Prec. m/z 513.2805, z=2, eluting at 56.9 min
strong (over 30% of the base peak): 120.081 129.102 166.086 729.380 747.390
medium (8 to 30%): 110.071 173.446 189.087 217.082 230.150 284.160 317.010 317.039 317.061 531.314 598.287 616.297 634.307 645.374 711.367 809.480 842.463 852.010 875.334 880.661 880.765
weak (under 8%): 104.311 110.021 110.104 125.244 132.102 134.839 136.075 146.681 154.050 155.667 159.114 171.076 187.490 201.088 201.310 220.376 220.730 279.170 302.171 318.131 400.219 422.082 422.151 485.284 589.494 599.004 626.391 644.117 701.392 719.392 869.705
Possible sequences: {"SETKSTLLF": "firm"}
Chemical formula: C46H76N10O16
Calculated mass: 1024.5441 Da
Mass error: +2.3 ppm
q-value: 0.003
From protein: Kinesin-1 heavy chain (KIF5B, P33176)
Protein's organism: Homo sapiens
Observed mass: 1024.546 Da
Fragment ions: 166.086 [y1], 279.170 [y2], 809.480 [y7], 217.082 [b2], 318.131 [b3], 634.307 [b6], 747.390 [b7], 616.297 [b6-H2O], 729.380 [b7-H2O], 842.463 [b8-H2O], 189.087 [a2], 719.392 [a7], 230.150 [internal TK], 284.160 [internal STL-H2O], 302.171 [internal STL], 120.081 [immonium F]

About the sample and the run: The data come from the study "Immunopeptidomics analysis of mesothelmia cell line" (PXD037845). The biological material was derived from Homo sapiens. No digest: the peptides were measured without adding a protease. The instrument in this experiment was Orbitrap Fusion.